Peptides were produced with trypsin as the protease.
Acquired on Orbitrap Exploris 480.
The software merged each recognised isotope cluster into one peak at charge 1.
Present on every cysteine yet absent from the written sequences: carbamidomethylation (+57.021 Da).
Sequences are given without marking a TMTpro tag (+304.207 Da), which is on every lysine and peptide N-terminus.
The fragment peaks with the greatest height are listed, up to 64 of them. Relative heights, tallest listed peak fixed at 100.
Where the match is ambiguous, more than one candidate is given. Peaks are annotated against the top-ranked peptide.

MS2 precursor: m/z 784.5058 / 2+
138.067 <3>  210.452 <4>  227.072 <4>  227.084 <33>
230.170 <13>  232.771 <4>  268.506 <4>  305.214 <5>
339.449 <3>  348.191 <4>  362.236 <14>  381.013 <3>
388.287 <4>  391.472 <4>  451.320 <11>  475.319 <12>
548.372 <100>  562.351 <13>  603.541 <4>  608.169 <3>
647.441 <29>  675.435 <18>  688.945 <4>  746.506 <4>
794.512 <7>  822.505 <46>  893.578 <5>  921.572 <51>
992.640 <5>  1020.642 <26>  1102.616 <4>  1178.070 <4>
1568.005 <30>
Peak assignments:
451.320,y1 +K
548.372,y2 +P
647.441,y3 +V
746.506,y4 +V
893.578,y5 +F
362.236,b1 +G
475.319,b2 +I
562.351,b3 +S
675.435,b4 +L
822.505,b5 +F
921.572,b6 +V
1020.642,b7 +V
794.512,a5
992.640,a7
1568.005,prec
348.191,SLF internal
305.214,whole tag
Candidate peptides:
- GISLFVVPK (prob. 99%)
Mods: only the fixed ones
Error: -1.5 ppm
Share of listed intensity explained: 79%
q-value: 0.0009
Order not fixed by the main ion series: none